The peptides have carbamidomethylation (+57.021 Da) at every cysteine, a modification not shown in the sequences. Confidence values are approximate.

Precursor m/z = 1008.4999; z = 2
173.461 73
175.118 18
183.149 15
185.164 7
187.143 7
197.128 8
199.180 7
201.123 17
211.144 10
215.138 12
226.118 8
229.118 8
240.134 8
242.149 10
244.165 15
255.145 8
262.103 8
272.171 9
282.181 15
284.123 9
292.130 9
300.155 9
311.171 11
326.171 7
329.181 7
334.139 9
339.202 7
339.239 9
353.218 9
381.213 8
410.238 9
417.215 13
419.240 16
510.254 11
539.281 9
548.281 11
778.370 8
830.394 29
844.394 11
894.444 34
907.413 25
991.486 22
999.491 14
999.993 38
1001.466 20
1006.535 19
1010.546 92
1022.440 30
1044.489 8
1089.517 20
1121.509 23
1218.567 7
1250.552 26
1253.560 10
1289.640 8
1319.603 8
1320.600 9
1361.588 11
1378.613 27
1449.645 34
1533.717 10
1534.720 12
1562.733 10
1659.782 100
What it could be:
#1 EVKPLAQEVDETEEFPR, near certain, 99%
PTMs: none
Molecular formula: C88H138N22O32
Precursor mass error: +0.2 ppm
Explained intensity: 52%
Backbone bonds with an ion: 14 of 16
Stretches of unproven order: E1-V2, T12-E13
Peak identities: {"175.118": "y1", "183.149": "internal-PL-CO", "201.123": "a2", "211.144": "internal-PL", "229.118": "b2", "255.145": "y2-NH3", "272.171": "y2", "282.181": "internal-PLA", "339.202": "b3-H2O", "339.239": "internal-KPL", "410.238": "internal-PLAQ", "419.240": "y3", "539.281": "internal-PLAQE", "548.281": "y4", "778.370": "y6", "830.394": "y14++", "894.444": "y15++", "907.413": "y7", "999.491": "precursor-H2O++", "999.993": "precursor-NH3++", "1022.440": "y8", "1121.509": "y9", "1250.552": "y10", "1361.588": "y11-NH3", "1378.613": "y11", "1449.645": "y12", "1562.733": "y13", "1659.782": "y14"}

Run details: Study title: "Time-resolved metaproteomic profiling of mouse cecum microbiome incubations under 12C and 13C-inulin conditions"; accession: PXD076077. Mouse cecal microbial communities were incubated anaerobically in diluted medium with inulin, either unlabeled or uniformly 13C-labeled, to trace substrate assimilation into proteins by proteomic stable isotope probing. Samples were taken over a 24-hour time course (0–24 h) with biological replicates and analysed by label-free metaproteomics. Cecal microbial cells incubated anaerobically at 37 °C in 10-fold diluted Gifu medium with 4 g/l inulin or U-13C-inulin; proteins trypsin-digested; label-free DDA LC-MS/MS on Orbitrap Fusion. Cleavage enzyme: trypsin. The measurements used Orbitrap Fusion as the mass spectrometer and HCD for fragmentation.